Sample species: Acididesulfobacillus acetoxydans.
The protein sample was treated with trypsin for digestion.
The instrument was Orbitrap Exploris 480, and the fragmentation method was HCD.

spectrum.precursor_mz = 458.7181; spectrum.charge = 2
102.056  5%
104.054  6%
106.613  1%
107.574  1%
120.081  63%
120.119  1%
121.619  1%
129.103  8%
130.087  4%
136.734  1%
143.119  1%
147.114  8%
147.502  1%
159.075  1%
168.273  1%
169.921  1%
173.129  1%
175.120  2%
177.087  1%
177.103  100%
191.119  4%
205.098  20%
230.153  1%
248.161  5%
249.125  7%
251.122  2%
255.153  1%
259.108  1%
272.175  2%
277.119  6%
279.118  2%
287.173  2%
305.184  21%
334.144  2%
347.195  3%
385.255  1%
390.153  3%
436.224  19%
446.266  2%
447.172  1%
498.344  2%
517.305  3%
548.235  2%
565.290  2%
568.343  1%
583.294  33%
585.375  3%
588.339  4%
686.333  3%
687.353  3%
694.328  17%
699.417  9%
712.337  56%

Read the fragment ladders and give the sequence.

Since the precursor at m/z 458.7181 has charge 2+, its neutral mass is 915.422 Da.

y series, C-terminal residue first, counted from water plus a proton (19.018):
y1 147.114: +128.096 = K
y2 248.161: +101.047 = T
y3 305.184: +57.023 = G
y4 436.224: +131.040 = M
y5 583.294: +147.070 = F
y6 712.337: +129.043 = E
Taking the last y ion from MH+ leaves 204.09 = a gap consistent with F + G

Start at 1.007 (a proton) and follow the b series from the N-terminus:
b2 205.098: +204.091 = a gap consistent with F + G
b3 334.144: +129.046 = E

From these steps alone: <gap 204.091>EFMGTK.

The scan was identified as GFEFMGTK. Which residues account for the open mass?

204.091 = GF (calculated 204.090)
Its calculated mass is 915.416 Da, and the precursor gives 915.422.

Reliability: secure, 99%
Assignments: 102.056 E immonium | 104.054 M immonium | 120.081 F immonium | 129.103 y1-H2O | 130.087 y1-NH3 | 147.114 y1 | 177.103 a2 | 205.098 b2 | 230.153 y2-H2O | 248.161 y2 | 249.125 int(FE-CO) | 251.122 int(FM-CO) | 259.108 int(FE-H2O) | 277.119 int(FE) | 279.118 int(FM) | 287.173 y3-H2O | 305.184 y3 | 334.144 b3 | 436.224 y4 | 583.294 y5 | 694.328 y6-H2O | 712.337 y6